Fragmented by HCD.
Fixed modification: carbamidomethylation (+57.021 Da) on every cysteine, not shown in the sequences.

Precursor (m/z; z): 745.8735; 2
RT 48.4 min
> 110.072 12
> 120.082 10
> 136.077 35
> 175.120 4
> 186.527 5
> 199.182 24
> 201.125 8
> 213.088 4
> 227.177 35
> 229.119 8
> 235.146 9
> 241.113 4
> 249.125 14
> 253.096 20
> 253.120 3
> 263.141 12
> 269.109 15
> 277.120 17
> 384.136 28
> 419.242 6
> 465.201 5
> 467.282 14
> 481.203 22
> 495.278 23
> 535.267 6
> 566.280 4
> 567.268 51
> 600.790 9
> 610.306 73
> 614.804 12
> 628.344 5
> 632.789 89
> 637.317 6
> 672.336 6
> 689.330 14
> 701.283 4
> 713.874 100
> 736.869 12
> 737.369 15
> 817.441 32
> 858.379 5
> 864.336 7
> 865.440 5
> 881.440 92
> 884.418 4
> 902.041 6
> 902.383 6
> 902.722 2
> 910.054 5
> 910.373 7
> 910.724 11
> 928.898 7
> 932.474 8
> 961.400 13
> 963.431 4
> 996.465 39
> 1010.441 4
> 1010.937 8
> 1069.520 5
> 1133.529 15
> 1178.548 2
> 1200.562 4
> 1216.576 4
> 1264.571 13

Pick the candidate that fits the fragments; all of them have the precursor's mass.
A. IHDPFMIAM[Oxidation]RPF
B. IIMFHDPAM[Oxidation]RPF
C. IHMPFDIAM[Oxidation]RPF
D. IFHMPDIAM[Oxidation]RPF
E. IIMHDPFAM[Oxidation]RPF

Choice E, IIMHDPFAM[Oxidation]RPF. Tally of matched b and y ions: 8 for A, 11 for B, 7 for C, 7 for D and 15 for E.

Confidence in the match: 99%
Assignments:
263.141 y2+ +PF
419.242 y3+ +R
566.280 y4+ +M[Oxidation]
637.317 y5+ +A
881.440 y7+ +PF
996.465 y8+ +D
1133.529 y9+ +H
567.268 y9++
1264.571 y10+ +M
632.789 y10++
689.330 y11++ +I
227.177 b2+ +II
495.278 b4+ +MH
610.306 b5+ +D
614.804 b10++
817.441 y7-CH4SO+
932.474 y8-CH4SO+
535.267 y9-CH4SO++
600.790 y10-CH4SO++
199.182 a2+
467.282 a4+
713.874 precursor-CH4SO++
736.869 precursor-H2O++
213.088 DP internal
241.113 MH-CO internal
253.096 HD internal
269.109 MH internal
384.136 MHD internal
110.072 Imm-H
120.082 Imm-F
737.369 precursor-H2O++ isotope